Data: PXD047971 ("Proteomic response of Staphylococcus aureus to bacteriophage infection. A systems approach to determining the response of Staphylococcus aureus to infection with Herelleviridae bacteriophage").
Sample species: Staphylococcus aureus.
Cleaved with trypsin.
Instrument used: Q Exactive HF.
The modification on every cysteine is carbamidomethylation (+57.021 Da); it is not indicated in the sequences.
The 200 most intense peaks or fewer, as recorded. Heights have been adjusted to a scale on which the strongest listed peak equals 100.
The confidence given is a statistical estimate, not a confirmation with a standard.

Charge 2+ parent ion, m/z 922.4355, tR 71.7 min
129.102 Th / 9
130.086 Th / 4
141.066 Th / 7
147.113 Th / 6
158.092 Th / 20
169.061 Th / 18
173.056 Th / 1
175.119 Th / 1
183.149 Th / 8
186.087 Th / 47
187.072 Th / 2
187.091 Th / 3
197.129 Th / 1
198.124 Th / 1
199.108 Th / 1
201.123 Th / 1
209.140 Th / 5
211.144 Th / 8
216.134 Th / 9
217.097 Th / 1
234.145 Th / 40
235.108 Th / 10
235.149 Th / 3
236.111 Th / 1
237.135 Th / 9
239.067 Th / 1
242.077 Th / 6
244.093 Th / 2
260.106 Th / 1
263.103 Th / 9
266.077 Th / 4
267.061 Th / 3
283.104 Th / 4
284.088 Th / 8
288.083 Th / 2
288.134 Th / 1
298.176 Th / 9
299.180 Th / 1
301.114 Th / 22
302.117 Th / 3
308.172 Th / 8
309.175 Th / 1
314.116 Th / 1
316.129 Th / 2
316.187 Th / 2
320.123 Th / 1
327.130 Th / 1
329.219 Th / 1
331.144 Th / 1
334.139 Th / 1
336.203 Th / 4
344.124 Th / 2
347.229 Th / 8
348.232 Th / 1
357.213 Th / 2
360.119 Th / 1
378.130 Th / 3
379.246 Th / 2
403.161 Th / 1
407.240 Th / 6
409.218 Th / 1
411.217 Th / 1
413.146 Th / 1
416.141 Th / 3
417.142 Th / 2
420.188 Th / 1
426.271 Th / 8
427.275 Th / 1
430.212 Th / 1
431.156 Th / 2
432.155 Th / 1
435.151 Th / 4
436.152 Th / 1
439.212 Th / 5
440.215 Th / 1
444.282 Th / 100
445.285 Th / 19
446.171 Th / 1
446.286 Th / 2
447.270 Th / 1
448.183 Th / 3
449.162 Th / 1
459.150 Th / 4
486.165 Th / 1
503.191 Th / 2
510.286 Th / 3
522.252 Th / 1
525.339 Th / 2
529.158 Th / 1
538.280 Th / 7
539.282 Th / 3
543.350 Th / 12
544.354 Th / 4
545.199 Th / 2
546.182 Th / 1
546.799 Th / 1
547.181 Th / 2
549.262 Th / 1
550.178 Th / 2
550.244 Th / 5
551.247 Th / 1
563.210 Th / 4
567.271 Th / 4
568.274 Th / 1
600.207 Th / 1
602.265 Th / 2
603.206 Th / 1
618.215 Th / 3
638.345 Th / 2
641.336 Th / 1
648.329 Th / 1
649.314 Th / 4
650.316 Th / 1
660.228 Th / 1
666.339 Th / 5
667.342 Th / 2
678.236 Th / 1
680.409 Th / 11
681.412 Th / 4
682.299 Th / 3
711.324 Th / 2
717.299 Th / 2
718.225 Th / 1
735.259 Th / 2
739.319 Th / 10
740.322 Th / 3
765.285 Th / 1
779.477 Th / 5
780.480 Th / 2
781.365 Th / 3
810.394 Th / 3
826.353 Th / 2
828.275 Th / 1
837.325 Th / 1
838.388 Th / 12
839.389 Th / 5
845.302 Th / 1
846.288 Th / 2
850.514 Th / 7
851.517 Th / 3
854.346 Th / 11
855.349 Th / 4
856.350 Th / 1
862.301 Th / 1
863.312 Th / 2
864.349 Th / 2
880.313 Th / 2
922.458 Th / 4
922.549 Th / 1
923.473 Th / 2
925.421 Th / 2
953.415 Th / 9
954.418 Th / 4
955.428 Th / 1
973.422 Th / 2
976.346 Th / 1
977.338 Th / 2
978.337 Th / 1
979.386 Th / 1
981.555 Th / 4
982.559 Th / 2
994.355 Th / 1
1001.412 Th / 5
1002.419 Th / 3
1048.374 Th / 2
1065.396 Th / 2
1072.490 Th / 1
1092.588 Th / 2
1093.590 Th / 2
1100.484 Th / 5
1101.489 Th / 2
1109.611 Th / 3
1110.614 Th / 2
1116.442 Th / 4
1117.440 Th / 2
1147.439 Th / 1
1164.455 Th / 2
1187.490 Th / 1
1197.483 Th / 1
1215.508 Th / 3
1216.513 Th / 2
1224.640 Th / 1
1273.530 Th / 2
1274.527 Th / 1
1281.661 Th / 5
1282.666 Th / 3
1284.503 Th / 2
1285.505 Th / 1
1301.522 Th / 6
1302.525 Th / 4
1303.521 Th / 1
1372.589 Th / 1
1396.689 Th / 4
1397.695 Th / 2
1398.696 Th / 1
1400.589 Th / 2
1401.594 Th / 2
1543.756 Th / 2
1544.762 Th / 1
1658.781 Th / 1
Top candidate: NADFDGDQMAVHVPLSK, 0.99
Molecular formula: C79H122N22O27S
Bond coverage: 15 of 16
Order not shown by the fragments: N1-A2
Assigned peaks:
y(1)-H2O: 129.102
y(1)-NH3: 130.086
y(1): 147.113
a(2): 158.092
b(2)-NH3: 169.061
int DG: 173.056
int PL-CO: 183.149
b(2): 186.087
int AD: 187.072
b(2) M+1: 187.091
int VP: 197.129
int LS: 201.123
int VH-CO: 209.140
int PL: 211.144
y(2)-H2O: 216.134
y(2): 234.145
int DF-CO: 235.108
y(2) M+1: 235.149
int DF-CO M+1: 236.111
int VH: 237.135
int DQ: 244.093
int QM: 260.106
int DF: 263.103
b(3)-H2O: 283.104
b(3)-NH3: 284.088
int DGD: 288.083
int PLS: 298.176
int PLS M+1: 299.180
b(3): 301.114
b(3) M+1: 302.117
int AVH: 308.172
int AVH M+1: 309.175
int FDG: 320.123
y(3)-H2O: 329.219
int QMA: 331.144
int ADF: 334.139
int VHV: 336.203
y(3): 347.229
y(3) M+1: 348.232
int DFD: 378.130
int AVHV: 407.240
int DGDQ: 416.141
a(4): 420.188
y(4)-H2O: 426.271
y(4)-H2O M+1: 427.275
int QMAV: 430.212
b(4)-NH3: 431.156
int GDQM: 432.155
int DFDG: 435.151
int DFDG M+1: 436.152
int MAVH: 439.212
int MAVH M+1: 440.215
y(4): 444.282
y(4) M+1: 445.285
int DQMA: 446.171
y(4) M+2: 446.286
int HVPL: 447.270
b(4): 448.183
y(5)-H2O: 525.339
y(5): 543.350
y(5) M+1: 544.354
b(5)-H2O: 545.199
b(5)-NH3: 546.182
y(10)-NH3++: 546.799
b(5): 563.210
b(6)-NH3: 603.206
y(12)++: 641.336
y(6): 680.409
y(6) M+1: 681.412
b(7)-NH3: 718.225
b(7): 735.259
y(7): 779.477
y(7) M+1: 780.480
b(8)-H2O: 845.302
b(8)-NH3: 846.288
y(8): 850.514
y(8) M+1: 851.517
b(8): 863.312
b(9)-H2O: 976.346
b(9)-NH3: 977.338
b(9)-NH3 M+1: 978.337
y(9): 981.555
y(9) M+1: 982.559
b(9): 994.355
b(10)-NH3: 1048.374
b(10): 1065.396
y(10)-NH3: 1092.588
y(10)-NH3 M+1: 1093.590
y(10): 1109.611
y(10) M+1: 1110.614
b(11)-NH3: 1147.439
b(11): 1164.455
y(11): 1224.640
a(12): 1273.530
a(12) M+1: 1274.527
y(12): 1281.661
y(12) M+1: 1282.666
b(12)-NH3: 1284.503
b(12)-NH3 M+1: 1285.505
b(12): 1301.522
b(12) M+1: 1302.525
b(12) M+2: 1303.521
a(13): 1372.589
y(13): 1396.689
y(13) M+1: 1397.695
y(13) M+2: 1398.696
b(13): 1400.589
b(13) M+1: 1401.594
y(14): 1543.756
y(14) M+1: 1544.762
y(15): 1658.781